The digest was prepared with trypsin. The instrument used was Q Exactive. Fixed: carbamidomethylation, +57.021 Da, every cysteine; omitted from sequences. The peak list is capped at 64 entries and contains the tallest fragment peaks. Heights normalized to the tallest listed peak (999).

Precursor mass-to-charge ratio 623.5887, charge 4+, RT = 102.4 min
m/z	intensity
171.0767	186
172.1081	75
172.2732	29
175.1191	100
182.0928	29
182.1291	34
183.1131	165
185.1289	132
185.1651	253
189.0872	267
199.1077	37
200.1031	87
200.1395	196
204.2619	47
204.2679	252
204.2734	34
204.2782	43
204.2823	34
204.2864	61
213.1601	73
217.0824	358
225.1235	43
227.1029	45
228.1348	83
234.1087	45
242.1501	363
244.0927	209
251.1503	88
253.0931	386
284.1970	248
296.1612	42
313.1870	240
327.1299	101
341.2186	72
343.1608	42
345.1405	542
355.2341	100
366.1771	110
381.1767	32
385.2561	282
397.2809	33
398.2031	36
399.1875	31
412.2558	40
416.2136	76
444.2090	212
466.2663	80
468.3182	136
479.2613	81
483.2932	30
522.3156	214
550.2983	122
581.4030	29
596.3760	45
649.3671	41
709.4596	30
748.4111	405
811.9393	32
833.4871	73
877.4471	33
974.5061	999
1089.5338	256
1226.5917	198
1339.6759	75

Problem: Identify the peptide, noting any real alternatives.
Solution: TDQVIQALVALIHDPEPEHPLR (prob. 99%)

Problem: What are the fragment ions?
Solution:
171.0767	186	none
172.1081	75	internal QA-CO
172.2732	29	none
175.1191	100	y1
182.0928	29	none
182.1291	34	none
183.1131	165	none
185.1289	132	internal AL
185.1651	253	internal VI-CO
189.0872	267	a2
199.1077	37	internal PE-CO
200.1031	87	internal QA
200.1395	196	internal QV-CO
204.2619	47	none
204.2679	252	none
204.2734	34	none
204.2782	43	none
204.2823	34	none
204.2864	61	none
213.1601	73	internal VI
217.0824	358	b2
225.1235	43	none
227.1029	45	internal PE
228.1348	83	internal QV
234.1087	45	none
242.1501	363	internal IQ
244.0927	209	internal DQ
251.1503	88	internal IH
253.0931	386	internal HD
284.1970	248	internal ALV
296.1612	42	none
313.1870	240	internal IQA
327.1299	101	b3-H2O
341.2186	72	internal QVI
343.1608	42	internal DQV
345.1405	542	b3
355.2341	100	internal ALVA
366.1771	110	internal IHD
381.1767	32	none
385.2561	282	y3
397.2809	33	internal LVAL
398.2031	36	none
399.1875	31	none
412.2558	40	internal VIQA
416.2136	76	a4
444.2090	212	b4
466.2663	80	none
468.3182	136	none
479.2613	81	internal LIHD
483.2932	30	none
522.3156	214	y4
550.2983	122	none
581.4030	29	none
596.3760	45	none
649.3671	41	none
709.4596	30	none
748.4111	405	y6
811.9393	32	y14 2+
833.4871	73	none
877.4471	33	y7
974.5061	999	y8
1089.5338	256	y9
1226.5917	198	y10
1339.6759	75	y11

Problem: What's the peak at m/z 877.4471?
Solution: Peak m/z 877.4471 -> y7: the last 7 residues (EPEHPLR), charge 1+.

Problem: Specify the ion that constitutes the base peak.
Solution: The signal at m/z 974.5061 is annotated y8: the last 8 residues (PEPEHPLR), charge 1+.

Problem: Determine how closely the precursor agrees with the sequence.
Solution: A theoretical m/z of 623.5880 puts the error at +1.1 ppm.

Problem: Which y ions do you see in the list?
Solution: y1, y3, y4, y6, y7, y8, y9, y10, y11 and y14.